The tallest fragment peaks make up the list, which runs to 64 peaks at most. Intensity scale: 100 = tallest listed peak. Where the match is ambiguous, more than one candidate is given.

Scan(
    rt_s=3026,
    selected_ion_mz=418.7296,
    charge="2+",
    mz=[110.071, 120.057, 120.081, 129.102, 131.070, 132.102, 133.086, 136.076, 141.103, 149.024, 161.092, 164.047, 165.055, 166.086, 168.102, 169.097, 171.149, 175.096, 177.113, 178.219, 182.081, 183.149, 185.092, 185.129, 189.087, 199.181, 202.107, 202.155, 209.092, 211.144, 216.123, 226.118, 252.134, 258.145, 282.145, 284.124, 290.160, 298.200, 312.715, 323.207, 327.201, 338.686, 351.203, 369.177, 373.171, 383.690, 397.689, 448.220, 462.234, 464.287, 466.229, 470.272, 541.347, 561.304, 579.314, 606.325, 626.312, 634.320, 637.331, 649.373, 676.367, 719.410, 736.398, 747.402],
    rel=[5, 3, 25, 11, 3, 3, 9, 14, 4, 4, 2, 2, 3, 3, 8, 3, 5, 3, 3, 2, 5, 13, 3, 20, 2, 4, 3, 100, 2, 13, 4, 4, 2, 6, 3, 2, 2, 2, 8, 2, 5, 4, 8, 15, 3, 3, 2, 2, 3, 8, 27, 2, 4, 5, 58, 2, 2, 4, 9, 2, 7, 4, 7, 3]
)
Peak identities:
161.092: y2 +AA
258.145: y3 +P
373.171: y4 +D
626.312: y7 +PGV
211.144: b2 +LP
464.287: b5 +PGV
579.314: b6 +D
676.367: b7 +P
747.402: b8 +A
561.304: b6-H2O
183.149: a2
719.410: a8
252.134: internal PPG
284.124: internal DPA
351.203: internal PPGV
369.177: internal PGVD
466.229: internal PPGVD
Match: LPPGVDPAA
ID confidence: 98%
Modifications: none | Calculated monoisotopic mass: 835.4440 Da | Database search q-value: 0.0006 | Protein match: Heat shock protein beta-6 (HSPB6, O14558) | Organism: Homo sapiens

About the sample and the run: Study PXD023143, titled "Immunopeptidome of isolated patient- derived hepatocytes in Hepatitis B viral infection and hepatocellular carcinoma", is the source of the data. Biological source: Homo sapiens. The study maps HLA class I peptides presented by primary hepatocytes isolated from liver tissue of patients with HBV infection and/or hepatocellular carcinoma, to find HBV-derived and tumour-associated antigen peptides for immunotherapy. Hepatocytes from tumour-free and tumour tissues were isolated without perfusion, HLA-I complexes were immunoprecipitated, and the eluted peptides were identified by LC-MS/MS. Recorded for this sample: extract: HLA-I bound peptides (immunoprecipitation). Measurement was carried out with no protease digestion. Spectra were acquired by HCD fragmentation; the instrument was Orbitrap Fusion Lumos.